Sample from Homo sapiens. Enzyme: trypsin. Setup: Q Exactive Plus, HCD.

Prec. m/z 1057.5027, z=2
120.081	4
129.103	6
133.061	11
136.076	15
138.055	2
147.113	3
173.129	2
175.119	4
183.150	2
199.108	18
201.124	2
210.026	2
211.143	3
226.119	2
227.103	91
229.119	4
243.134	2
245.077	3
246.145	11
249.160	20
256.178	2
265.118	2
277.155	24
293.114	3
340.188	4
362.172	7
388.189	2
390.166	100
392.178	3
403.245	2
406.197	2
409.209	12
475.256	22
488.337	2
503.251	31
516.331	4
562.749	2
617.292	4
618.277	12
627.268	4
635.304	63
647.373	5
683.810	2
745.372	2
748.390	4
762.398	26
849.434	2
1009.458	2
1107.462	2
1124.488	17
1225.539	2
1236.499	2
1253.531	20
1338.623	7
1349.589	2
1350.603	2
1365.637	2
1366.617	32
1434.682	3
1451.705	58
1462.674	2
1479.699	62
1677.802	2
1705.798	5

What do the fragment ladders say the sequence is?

Precursor (2+) at m/z 1057.5027: neutral mass 2112.991 Da.

Take water plus a proton (19.018) as the start and read the y series from the C-terminus:
y1 133.061: +114.043 = N
y2 246.145: +113.084 = L/I
y3 409.209: +163.064 = Y
y5 635.304: +226.095 = a mass that would fit E + P
y6 748.390: +113.086 = L/I
Subtract the last y ion from the whole peptide (MH+): 1365.61 = a gap that this step does not resolve

b fragments, read from the N-terminus, starting with one proton (1.007):
b2 256.178: +255.171 = a mass that would fit R + V
b3 403.245: +147.067 = F
b4 516.331: +113.086 = L/I
b5 647.373: +131.042 = M
b6 762.398: +115.025 = D
b7 849.434: +87.036 = S
b8 1009.458: +160.024 = C(+57.02)
b9 1124.488: +115.030 = D
b10 1253.531: +129.043 = E
b11 1366.617: +113.086 = L/I
b12 1479.699: +113.082 = L/I
b14 1705.798: +226.099 = a mass that would fit E + P
From: last b ion; to: whole peptide (MH+ - H2O); difference: 390.19 = a gap that this step does not resolve

Combined: {255.171}FLMDSC(+57.02)DELL{226.099}YLN. These steps give only the mass of each gap. L is written for L/I.

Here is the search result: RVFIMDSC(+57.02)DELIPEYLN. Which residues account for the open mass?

RV weighs 255.170, for the gap of 255.171.
PE weighs 226.095, for the gap of 226.099.
Peptide mass: 2112.986 Da (calculated).

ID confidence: confident
Labelled peaks:
m/z 133.061: y1
m/z 246.145: y2
m/z 409.209: y3
m/z 635.304: y5
m/z 748.390: y6
m/z 256.178: b2
m/z 403.245: b3
m/z 516.331: b4
m/z 647.373: b5
m/z 762.398: b6
m/z 849.434: b7
m/z 1009.458: b8
m/z 1124.488: b9
m/z 562.749: b9 2+
m/z 1253.531: b10
m/z 627.268: b10 2+
m/z 1366.617: b11
m/z 683.810: b11 2+
m/z 1479.699: b12
m/z 1705.798: b14
m/z 229.119: y2-NH3
m/z 392.178: y3-NH3
m/z 617.292: y5-H2O
m/z 618.277: y5-NH3
m/z 745.372: b6-NH3
m/z 1107.462: b9-NH3
m/z 1236.499: b10-NH3
m/z 1349.589: b11-NH3
m/z 1462.674: b12-NH3
m/z 488.337: a4
m/z 1225.539: a10
m/z 1338.623: a11
m/z 1451.705: a12
m/z 1677.802: a14
m/z 183.150: internal IP-CO
m/z 199.108: internal PE-CO
m/z 211.143: internal IP
m/z 227.103: internal PE
m/z 243.134: internal EL
m/z 245.077: internal DE
m/z 249.160: internal YL-CO
m/z 265.118: internal EY-CO
m/z 277.155: internal YL
m/z 293.114: internal EY
m/z 340.188: internal IPE
m/z 388.189: internal EYL-H2O
m/z 390.166: internal PEY
m/z 406.197: internal EYL
m/z 503.251: internal IPEY
m/z 120.081: Imm-F
m/z 136.076: Imm-Y
m/z 1350.603: b11-NH3 iso1